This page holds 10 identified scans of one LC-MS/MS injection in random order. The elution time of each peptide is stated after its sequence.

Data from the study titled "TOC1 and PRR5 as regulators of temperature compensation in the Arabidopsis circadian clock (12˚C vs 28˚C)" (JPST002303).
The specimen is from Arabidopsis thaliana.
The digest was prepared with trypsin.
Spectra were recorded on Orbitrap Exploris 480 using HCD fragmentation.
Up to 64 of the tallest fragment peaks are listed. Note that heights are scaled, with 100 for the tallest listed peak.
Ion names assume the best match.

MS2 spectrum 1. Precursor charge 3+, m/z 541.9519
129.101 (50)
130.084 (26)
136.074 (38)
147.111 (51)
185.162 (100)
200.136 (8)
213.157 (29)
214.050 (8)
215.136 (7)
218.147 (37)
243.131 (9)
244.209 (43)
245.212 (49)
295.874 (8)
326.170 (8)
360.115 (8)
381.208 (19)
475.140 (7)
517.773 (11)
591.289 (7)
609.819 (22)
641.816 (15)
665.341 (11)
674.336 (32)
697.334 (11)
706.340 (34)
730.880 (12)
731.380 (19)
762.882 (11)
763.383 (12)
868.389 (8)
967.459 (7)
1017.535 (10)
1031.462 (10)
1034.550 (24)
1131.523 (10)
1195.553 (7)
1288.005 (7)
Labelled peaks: 147.111 (y1+ +K), 218.147 (y2+ +A), 381.208 (y3+ +Y), 1034.550 (y9+), 641.816 (y11++ +TM[Oxidation]), 706.340 (y12++ +E), 762.882 (y13++ +L), 213.157 (b2+ +VL), 129.101 (y1-H2O+), 130.084 (y1-NH3+), 200.136 (y2-H2O+), 609.819 (y11-CH4SO++), 674.336 (y12-CH4SO++), 697.334 (y12-H2O++), 730.880 (y13-CH4SO++), 185.162 (a2+), 215.136 (internal LE-CO), 243.131 (internal LE), 136.074 (Imm-Y), 731.380 (y13-CH4SO++ 13C), 763.383 (y13++ 13C)
Sequence: VLETM[Oxidation]PTRAEVYAK (prob. 99%)
Recorded at 30.5 min

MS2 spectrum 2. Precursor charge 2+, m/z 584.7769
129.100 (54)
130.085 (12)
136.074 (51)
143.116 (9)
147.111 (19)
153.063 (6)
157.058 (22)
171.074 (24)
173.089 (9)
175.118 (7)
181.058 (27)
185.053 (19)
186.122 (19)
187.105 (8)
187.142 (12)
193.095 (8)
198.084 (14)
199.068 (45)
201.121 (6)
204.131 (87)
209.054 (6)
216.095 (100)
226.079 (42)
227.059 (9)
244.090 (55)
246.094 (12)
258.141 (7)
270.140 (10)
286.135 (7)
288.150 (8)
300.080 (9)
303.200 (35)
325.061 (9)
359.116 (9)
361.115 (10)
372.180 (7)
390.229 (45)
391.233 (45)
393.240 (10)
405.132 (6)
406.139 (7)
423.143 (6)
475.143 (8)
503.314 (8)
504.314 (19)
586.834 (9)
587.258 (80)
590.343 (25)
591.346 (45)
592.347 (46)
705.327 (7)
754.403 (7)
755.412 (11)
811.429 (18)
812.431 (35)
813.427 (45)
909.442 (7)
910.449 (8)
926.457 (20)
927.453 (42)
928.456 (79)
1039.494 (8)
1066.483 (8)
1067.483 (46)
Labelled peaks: 147.111 (y1+ +K), 204.131 (y2+ +G), 303.200 (y3+ +V), 390.229 (y4+ +S), 503.314 (y5+ +L), 590.343 (y6+ +S), 244.090 (b2+ +NE), 359.116 (b3+ +D), 129.100 (y1-H2O+), 130.085 (y1-NH3+), 186.122 (y2-H2O+), 187.105 (y2-NH3+), 226.079 (b2-H2O+), 216.095 (a2+), 270.140 (internal SLS-H2O), 288.150 (internal SLS), 423.143 (internal DGYS), 136.074 (Imm-Y)
Sequence: NEDGYSLSVGK (prob. 99%)
Recorded at 32.5 min

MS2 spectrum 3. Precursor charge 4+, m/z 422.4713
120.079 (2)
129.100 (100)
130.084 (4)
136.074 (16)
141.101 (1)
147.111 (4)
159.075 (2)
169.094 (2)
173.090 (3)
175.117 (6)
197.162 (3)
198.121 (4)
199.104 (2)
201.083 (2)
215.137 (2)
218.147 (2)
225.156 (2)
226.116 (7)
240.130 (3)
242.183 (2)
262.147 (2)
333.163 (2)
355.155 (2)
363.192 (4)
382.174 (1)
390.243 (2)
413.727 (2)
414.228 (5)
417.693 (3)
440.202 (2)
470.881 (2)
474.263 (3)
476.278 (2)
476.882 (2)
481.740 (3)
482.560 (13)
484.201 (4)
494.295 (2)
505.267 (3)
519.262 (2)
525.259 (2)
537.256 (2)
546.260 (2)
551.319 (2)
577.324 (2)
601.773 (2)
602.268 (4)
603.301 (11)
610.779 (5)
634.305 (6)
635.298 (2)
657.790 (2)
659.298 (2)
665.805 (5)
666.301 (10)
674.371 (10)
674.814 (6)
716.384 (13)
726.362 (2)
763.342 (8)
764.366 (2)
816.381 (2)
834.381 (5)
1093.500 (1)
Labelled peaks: 147.111 (y1+ +K), 390.243 (y3+ +RS), 505.267 (y4+ +D), 169.094 (y4+++), 634.305 (y5+ +E), 763.342 (y6+ +E), 382.174 (y6++), 834.381 (y7+ +A), 417.693 (y7++), 481.740 (y8++ +K), 546.260 (y9++ +E), 610.779 (y10++ +E), 674.814 (y11++ +Q), 482.560 (y12+++ +P), 525.259 (y13+++ +K), 242.183 (b2+ +LK), 363.192 (b6++), 129.100 (y1-H2O+), 130.084 (y1-NH3+), 816.381 (y7-H2O+), 537.256 (y9-H2O++), 601.773 (y10-H2O++), 602.268 (y10-NH3++), 665.805 (y11-H2O++), 666.301 (y11-NH3++), 225.156 (b2-NH3+), 355.155 (internal PQE), 484.201 (internal PQEE)
Sequence: LKPQEEKAEEDRSK (prob. 99%)
Recorded at 5.7 min

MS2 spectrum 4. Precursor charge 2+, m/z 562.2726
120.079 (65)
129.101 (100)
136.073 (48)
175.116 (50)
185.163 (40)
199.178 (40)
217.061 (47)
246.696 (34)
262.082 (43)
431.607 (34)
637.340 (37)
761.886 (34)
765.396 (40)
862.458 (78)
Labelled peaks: 175.116 (y1+ +R), 637.340 (y5+), 765.396 (y6+ +Q), 262.082 (b2+ +M[Oxidation]N), 120.079 (Imm-F)
Sequence: M[Oxidation]NPQMAFIR (prob. 99%)
Recorded at 42.4 min

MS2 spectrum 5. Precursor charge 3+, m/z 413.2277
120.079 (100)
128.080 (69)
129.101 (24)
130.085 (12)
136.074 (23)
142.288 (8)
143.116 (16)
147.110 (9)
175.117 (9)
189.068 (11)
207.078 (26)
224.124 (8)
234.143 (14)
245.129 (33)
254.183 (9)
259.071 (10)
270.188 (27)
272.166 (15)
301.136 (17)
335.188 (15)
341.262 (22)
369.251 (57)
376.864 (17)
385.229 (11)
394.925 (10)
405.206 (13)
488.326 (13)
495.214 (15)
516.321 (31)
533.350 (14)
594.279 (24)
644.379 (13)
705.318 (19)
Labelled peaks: 147.110 (y1+ +K), 234.143 (y2+ +S), 335.188 (y3+ +T), 495.214 (y4+ +C[Carbamidomethyl]), 594.279 (y5+ +V), 270.188 (b2+ +RL), 369.251 (b3+ +V), 516.321 (b4+ +F), 644.379 (b5+ +Q), 129.101 (y1-H2O+), 130.085 (y1-NH3+), 705.318 (y6-NH3+), 341.262 (a3+), 488.326 (a4+), 120.079 (Imm-F)
Sequence: RLVFQVC[Carbamidomethyl]TSK (prob. 99%)
Recorded at 36.2 min

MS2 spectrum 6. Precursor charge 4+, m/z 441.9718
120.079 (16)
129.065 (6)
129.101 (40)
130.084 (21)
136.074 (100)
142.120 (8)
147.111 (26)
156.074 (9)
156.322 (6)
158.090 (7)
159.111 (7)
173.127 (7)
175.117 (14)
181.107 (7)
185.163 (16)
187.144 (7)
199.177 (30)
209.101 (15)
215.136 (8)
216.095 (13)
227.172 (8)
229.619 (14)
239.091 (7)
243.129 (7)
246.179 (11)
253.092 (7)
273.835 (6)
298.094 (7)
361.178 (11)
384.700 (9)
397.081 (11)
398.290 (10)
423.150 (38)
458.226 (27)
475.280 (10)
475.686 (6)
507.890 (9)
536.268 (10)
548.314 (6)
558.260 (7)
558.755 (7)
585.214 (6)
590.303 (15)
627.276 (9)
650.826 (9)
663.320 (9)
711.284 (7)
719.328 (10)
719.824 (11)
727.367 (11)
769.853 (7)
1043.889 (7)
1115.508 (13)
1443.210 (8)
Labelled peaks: 147.111 (y1+ +K), 246.179 (y2+ +V), 475.280 (y4+ +TQ), 590.303 (y5+ +D), 727.367 (y6+ +H), 243.129 (y6+++), 1115.508 (y9+ +C[Carbamidomethyl]VE), 558.260 (y9++), 719.328 (y12++ +NAH), 769.853 (y13++ +T), 227.172 (b2+ +LL), 129.101 (y1-H2O+), 130.084 (y1-NH3+), 199.177 (a2+), 719.824 (y12++ 13C)
Sequence: LLTNAHC[Carbamidomethyl]VEHDTQVK (prob. 99%)
Recorded at 26.0 min

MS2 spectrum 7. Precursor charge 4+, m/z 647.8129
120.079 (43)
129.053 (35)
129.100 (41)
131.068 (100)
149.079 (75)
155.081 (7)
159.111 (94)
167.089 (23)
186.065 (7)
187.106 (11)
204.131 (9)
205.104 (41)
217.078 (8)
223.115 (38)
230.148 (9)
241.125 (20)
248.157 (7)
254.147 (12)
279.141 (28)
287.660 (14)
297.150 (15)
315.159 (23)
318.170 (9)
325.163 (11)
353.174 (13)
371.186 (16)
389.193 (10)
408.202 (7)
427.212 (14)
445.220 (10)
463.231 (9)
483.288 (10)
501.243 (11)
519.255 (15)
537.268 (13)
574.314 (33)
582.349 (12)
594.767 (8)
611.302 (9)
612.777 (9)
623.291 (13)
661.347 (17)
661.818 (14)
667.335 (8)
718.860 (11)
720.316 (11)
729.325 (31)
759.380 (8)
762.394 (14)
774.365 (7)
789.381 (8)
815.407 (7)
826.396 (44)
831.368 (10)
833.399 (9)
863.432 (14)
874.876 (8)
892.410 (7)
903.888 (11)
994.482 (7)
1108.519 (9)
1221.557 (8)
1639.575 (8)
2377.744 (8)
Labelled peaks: 248.157 (y2+ +TK), 574.314 (y6+), 287.660 (y6++), 661.347 (y7+ +S), 762.394 (y8+ +T), 863.432 (y9+ +T), 994.482 (y10+ +M), 1108.519 (y11+ +N), 623.291 (y12++ +H), 729.325 (y14++ +PD), 831.368 (y16++ +GF), 874.876 (y17++ +S), 230.148 (b2+ +TK), 483.288 (b5+ +GPV), 582.349 (b6+ +V), 1221.557 (b25++), 129.100 (y1-H2O+), 389.193 (y4-NH3+), 720.316 (y14-H2O++), 254.147 (internal GPV), 120.079 (Imm-F)
Sequence: TKGPVVSNGSGFPDHNMTTSPAGTTK (prob. 99%)
Recorded at 36.4 min

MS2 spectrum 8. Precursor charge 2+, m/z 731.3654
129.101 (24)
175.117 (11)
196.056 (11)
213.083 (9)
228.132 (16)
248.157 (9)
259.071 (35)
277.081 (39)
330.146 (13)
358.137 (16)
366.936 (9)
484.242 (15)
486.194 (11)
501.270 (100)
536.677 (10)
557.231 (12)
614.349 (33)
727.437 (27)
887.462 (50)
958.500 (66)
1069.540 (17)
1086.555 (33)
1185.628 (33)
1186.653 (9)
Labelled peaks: 175.117 (y1+ +R), 501.270 (y5+), 614.349 (y6+ +L), 727.437 (y7+ +L), 887.462 (y8+ +C[Carbamidomethyl]), 958.500 (y9+ +A), 1086.555 (y10+ +Q), 1185.628 (y11+ +V), 277.081 (b2+ +EM[Oxidation]), 484.242 (y5-NH3+), 213.083 (b2-CH4SO+), 259.071 (b2-H2O+), 358.137 (b3-H2O+), 486.194 (b4-H2O+), 557.231 (b5-H2O+), 228.132 (internal VQ)
Sequence: EM[Oxidation]VQAC[Carbamidomethyl]LLPGATR (prob. 99%)
Recorded at 46.1 min

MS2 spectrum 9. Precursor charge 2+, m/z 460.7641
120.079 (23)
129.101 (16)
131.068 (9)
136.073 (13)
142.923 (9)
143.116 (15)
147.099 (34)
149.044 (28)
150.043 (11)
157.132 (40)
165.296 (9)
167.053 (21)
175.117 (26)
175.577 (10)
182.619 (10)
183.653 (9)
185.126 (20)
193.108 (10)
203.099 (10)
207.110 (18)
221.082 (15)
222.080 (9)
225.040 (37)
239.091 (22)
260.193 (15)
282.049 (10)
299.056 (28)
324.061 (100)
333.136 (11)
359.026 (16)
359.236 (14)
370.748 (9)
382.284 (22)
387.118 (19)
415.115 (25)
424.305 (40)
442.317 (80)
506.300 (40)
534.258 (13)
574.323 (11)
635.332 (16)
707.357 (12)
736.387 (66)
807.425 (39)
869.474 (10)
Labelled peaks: 175.117 (y1+ +R), 359.236 (y3+ +LA), 506.300 (y4+ +F), 736.387 (y6+ +TE), 807.425 (y7+ +A), 185.126 (b2+ +LA), 157.132 (a2+), 120.079 (Imm-F)
Sequence: LATEFLAR (prob. 99%)
Recorded at 43.0 min

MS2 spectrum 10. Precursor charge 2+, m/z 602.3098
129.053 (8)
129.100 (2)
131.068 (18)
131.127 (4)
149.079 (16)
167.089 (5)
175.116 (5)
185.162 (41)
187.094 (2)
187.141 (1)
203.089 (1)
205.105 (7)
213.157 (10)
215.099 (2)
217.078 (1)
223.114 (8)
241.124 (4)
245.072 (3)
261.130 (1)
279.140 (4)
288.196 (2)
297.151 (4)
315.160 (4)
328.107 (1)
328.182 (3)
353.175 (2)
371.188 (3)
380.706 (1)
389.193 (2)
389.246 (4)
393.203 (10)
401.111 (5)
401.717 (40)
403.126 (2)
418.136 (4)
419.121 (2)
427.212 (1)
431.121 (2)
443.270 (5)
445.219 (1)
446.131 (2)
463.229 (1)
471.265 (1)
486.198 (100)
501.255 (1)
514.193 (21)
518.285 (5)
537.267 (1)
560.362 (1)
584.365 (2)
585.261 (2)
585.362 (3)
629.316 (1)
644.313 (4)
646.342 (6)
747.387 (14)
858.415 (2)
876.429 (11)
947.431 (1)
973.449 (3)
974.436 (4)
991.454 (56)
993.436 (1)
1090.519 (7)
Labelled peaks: 175.116 (y1+ +R), 288.196 (y2+ +L), 389.246 (y3+ +T), 518.285 (y4+ +E), 646.342 (y5+ +Q), 747.387 (y6+ +T), 876.429 (y7+ +E), 991.454 (y8+ +D), 1090.519 (y9+ +V), 213.157 (b2+ +LV), 328.182 (b3+ +D), 501.255 (y4-NH3+), 629.316 (y5-NH3+), 315.160 (y5-NH3++), 858.415 (y7-H2O+), 973.449 (y8-H2O+), 974.436 (y8-NH3+), 185.162 (a2+)
Sequence: LVDETQETLR (prob. 90%)
Recorded at 29.7 min